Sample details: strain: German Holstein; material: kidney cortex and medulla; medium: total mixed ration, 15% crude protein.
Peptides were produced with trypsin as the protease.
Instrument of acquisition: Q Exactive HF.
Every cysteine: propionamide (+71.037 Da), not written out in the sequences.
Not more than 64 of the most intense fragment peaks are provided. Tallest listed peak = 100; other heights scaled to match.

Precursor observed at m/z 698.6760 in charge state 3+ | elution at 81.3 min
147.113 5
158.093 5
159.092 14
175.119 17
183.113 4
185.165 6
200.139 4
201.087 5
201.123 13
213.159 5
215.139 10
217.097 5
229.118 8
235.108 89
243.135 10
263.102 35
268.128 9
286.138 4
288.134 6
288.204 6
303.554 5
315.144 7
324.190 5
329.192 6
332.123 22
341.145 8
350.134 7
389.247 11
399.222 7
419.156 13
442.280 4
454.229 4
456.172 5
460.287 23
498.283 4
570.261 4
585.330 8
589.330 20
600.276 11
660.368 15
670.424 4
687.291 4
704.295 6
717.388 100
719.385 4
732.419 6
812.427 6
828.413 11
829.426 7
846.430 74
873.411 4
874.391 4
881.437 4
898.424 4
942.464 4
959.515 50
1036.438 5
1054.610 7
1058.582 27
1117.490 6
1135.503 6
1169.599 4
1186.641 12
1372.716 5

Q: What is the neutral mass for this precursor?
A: The value is 2093.006 Da, the product of (m/z − 1.00728) and 3.

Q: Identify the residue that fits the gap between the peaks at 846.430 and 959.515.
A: The two peaks differ by 113.085; this matches leucine or isoleucine (L/I), residue mass 113.084.

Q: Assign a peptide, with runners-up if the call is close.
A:
#1 DFSSPSTWQVLEGAEATLR (confident)

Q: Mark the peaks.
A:
175.119: y1
288.204: y2
389.247: y3
460.287: y4
589.330: y5
660.368: y6
717.388: y7
846.430: y8
959.515: y9
1058.582: y10
1186.641: y11
1372.716: y12
829.426: y15^2
263.102: b2
350.134: b3
1036.438: b9
1135.503: b10
158.093: y1-NH3
442.280: y4-H2O
828.413: y8-H2O
332.123: b3-H2O
419.156: b4-H2O
1117.490: b10-H2O
235.108: a2
185.165: internal-VL-CO
201.087: internal-AE
213.159: internal-VL
215.139: internal-TL
243.135: internal-LE
268.128: internal-PST-H2O
286.138: internal-PST
288.134: internal-TW
315.144: internal-WQ
399.222: internal-VLEG
600.276: internal-PSTWQ
159.092: imm W

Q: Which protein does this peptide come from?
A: Haloacid dehalogenase-like hydrolase domain-containing protein 3 (HDHD3, Q5E9D6), residues 104 to 122.

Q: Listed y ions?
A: y1, y2, y3, y4, y5, y6, y7, y8, y9, y10, y11, y12 and y15.

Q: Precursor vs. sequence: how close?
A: Calculation gives m/z 698.6761, hence an error of -0.2 ppm.